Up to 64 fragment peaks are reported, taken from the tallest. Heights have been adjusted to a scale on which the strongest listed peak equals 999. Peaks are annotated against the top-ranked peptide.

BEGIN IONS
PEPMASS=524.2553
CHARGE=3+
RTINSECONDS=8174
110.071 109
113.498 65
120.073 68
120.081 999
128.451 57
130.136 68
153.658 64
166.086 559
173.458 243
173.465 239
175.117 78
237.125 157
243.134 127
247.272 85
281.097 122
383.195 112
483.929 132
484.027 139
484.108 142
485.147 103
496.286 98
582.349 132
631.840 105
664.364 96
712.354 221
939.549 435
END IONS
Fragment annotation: 175.117 [y1 +R], 582.349 [y4 +FFI], 939.549 [y7 +PFL], 631.840 [y10^2+ +ADH], 712.354 [y11^2+ +C[Carboxymethyl]], 281.097 [a2], 485.147 [C[Carboxymethyl]ADH internal], 110.071 [H immonium], 120.081 [F immonium]
Peptide: FC[Carboxymethyl]ADHPFLFFIR 90%
Mass error: +0.1 ppm | Share of listed intensity explained: 48% | Bond coverage: 5 of 11 | Observed mass: 1569.744 Da

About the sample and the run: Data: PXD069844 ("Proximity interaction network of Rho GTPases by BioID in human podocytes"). This one is from Homo sapiens. BioID proximity labelling in immortalized human podocytes with BirA-tagged RhoA, Rac1 and Cdc42 baits. Baits cover wild-type, nucleotide-free and constitutively active forms to map interactors of each nucleotide state. Experimental condition: material: immortalized podocytes, streptavidin pulldown; treatment: BioID bait Rac1; genotype: nucleotide-free mutant. Proteolysis: trypsin. Instrument for these spectra: Orbitrap Fusion.